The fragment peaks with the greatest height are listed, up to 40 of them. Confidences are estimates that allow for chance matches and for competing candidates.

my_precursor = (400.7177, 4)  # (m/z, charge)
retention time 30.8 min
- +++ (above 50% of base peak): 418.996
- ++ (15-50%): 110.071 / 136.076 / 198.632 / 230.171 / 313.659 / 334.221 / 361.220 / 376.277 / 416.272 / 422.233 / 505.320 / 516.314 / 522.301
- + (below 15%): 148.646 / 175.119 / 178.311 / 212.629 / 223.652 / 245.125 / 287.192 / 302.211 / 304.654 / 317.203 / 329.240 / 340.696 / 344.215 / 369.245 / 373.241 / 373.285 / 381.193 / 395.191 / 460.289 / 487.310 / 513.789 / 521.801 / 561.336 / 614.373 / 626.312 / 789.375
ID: [TMT6plex]-GHSDYLHTVVSR (almost certain)
Mods: a TMT 6/10/11-plex tag on the N-terminus
Mass error: +3.1 ppm
Explained intensity: 35%
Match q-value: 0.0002
Annotated peaks: 175.12 = y1 +R; 361.22 = y3 +VS; 460.29 = y4 +V; 561.34 = y5 +T; 287.19 = b1 +[TMT6plex]-G; 212.63 = b2++ +H; 626.31 = b4 +SD; 313.66 = b4++; 789.38 = b5 +Y; 395.19 = b5++; 245.13 = y2-NH3; 340.70 = y6-H2O++; 304.65 = b4-H2O++; 110.07 = Imm-H; 136.08 = Imm-Y; 230.17 = cleaved tag

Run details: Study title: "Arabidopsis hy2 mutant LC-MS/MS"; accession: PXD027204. Species of origin: Arabidopsis thaliana. The sample: strain: Col-4; material: seedlings; genotype: wild type; medium: half-strength Murashige and Skoog, 1% sucrose, agar; fraction: 5. Digested with trypsin. Acquired on Orbitrap Fusion Lumos with HCD.